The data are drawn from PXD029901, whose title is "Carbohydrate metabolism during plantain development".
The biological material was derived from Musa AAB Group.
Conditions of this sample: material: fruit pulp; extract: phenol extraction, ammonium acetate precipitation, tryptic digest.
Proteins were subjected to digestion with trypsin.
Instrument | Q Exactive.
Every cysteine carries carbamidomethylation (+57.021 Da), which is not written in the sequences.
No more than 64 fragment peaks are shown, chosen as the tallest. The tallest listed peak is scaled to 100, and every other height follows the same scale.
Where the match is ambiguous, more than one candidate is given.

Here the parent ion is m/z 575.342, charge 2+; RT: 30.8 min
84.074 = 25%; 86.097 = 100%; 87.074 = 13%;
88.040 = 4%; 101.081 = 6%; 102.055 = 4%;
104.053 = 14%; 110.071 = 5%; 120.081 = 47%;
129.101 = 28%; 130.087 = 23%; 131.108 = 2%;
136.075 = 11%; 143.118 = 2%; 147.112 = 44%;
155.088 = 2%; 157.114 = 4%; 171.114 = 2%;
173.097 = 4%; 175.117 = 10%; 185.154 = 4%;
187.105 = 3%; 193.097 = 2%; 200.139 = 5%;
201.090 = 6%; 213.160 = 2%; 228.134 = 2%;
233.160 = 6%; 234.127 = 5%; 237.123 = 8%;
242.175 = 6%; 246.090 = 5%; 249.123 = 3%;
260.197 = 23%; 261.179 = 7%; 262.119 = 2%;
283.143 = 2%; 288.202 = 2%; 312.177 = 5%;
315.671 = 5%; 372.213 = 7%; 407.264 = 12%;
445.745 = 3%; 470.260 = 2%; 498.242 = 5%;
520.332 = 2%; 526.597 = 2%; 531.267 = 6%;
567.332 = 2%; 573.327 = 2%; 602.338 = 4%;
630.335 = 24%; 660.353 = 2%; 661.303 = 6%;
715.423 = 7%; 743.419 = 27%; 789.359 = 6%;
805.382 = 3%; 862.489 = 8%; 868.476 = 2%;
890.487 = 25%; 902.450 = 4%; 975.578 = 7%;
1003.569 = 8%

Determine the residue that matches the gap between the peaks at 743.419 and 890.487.
The gap comes to 147.068. The residue that fits is phenylalanine (F), residue mass 147.068.

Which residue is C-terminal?
K (lysine).

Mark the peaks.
{"imm L/I": 86.097, "imm F": 120.081, "y1-H2O": 129.101, "y1-NH3": 130.087, "imm Y": 136.075, "y1": 147.112, "internal VI": 213.160, "y2": 260.197, "b5++": 315.671, "b6++": 372.213, "y3": 407.264, "b7++": 445.745, "b4": 531.267, "a5": 602.338, "b5": 630.335, "a6": 715.423, "b6": 743.419, "a7": 862.489, "b7": 890.487, "a8": 975.578, "b8": 1003.569}

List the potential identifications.
RYPNVIFLK, near certain, 99%

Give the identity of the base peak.
The m/z 86.097 peak is imm L/I, meaning the immonium ion of leucine or isoleucine.

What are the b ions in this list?
b4, b5, b6, b7 and b8.

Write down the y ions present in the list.
y1, y2 and y3.